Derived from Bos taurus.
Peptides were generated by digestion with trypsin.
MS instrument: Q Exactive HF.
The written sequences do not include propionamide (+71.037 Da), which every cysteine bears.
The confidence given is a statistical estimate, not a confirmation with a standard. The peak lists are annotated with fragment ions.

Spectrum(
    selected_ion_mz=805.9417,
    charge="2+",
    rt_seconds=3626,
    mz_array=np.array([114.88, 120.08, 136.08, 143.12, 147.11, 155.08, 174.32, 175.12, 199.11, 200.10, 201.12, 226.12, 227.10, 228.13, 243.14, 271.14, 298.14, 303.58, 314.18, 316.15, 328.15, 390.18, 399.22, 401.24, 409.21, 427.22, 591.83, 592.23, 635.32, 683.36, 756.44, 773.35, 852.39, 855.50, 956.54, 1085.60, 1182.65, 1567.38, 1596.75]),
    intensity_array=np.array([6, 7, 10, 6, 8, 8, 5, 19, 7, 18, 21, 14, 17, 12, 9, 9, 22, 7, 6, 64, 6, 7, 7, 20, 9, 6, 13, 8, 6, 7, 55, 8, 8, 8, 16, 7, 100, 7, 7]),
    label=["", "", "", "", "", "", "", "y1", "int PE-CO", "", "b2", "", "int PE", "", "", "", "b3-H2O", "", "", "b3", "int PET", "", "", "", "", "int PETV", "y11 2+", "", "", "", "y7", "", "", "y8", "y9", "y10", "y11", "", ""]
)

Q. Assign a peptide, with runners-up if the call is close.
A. LSDIPETVPLSAVNR (0.99)

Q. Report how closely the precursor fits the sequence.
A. Theoretical m/z = 805.9410, thus error = +0.8 ppm.

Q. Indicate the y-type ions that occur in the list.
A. y1, y7, y8, y9, y10 and y11.

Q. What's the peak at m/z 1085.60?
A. Peak at m/z 1085.60, assigned y10: the last 10 residues (ETVPLSAVNR), charge 1+.